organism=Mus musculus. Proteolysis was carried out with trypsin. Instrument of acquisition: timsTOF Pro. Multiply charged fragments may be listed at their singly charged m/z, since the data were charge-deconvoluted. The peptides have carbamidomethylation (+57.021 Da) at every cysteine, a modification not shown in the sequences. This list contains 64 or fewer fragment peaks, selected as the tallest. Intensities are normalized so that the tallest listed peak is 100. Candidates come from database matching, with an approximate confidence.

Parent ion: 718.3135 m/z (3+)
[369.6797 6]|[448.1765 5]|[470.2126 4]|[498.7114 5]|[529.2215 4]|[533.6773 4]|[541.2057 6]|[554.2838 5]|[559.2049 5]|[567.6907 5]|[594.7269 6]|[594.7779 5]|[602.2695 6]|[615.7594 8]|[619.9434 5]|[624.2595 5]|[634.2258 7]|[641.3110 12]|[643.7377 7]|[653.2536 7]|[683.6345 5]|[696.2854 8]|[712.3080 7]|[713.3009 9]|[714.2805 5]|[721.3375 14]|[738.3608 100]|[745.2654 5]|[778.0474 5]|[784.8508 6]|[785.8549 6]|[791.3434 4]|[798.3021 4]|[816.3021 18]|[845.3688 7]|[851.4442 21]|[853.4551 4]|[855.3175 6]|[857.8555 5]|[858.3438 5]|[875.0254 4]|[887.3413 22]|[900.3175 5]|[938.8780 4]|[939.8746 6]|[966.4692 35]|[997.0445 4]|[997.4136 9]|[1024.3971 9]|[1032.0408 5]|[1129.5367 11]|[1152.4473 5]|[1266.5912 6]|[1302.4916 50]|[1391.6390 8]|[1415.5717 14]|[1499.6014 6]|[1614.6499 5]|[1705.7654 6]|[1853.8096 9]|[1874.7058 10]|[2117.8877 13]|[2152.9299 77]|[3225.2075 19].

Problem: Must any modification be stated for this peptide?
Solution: No.

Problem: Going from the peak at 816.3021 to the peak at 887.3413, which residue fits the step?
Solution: Gap 71.0392: alanine (A), residue mass 71.0371.

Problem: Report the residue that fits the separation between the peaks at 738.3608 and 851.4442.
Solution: Between the peaks lies a gap of 113.0834, matching leucine or isoleucine (L/I), for which the residue mass is 113.0841.

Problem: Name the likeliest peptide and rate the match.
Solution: DANFHCAAHYDLPSGQHGR (prob. 99%)

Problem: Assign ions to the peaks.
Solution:
| m/z | ion |
|---|---|
| 738.3608 | y7 |
| 2152.9299 | parent |
| 1302.4916 | b11 |
| 966.4692 | y9 |
| 887.3413 | b8 |
| 851.4442 | y8 |
| 816.3021 | b7 |
| 721.3375 | y7-NH3 |
| 1415.5717 | b12 |
| 641.3110 | y6 |
| 1129.5367 | y10 |
| 1024.3971 | b9 |
| 1391.6390 | y13-NH3 |
| 712.3080 | parent-H2O+++ |
| 1705.7654 | y15 |
| 369.6797 | y7++ |
| 784.8508 | y14++ |
| 1266.5912 | y11 |
| 745.2654 | b6 |
| 448.1765 | b4 |
| 559.2049 | int. NFHC |
| 554.2838 | y5 |
| 470.2126 | int. ANFH |
| 798.3021 | b7-H2O |

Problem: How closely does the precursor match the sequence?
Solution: Since the calculated m/z is 718.3170, the error works out to -4.9 ppm.

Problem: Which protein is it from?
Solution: Basal cell adhesion molecule (Bcam, Q9R069), residues 225 to 243.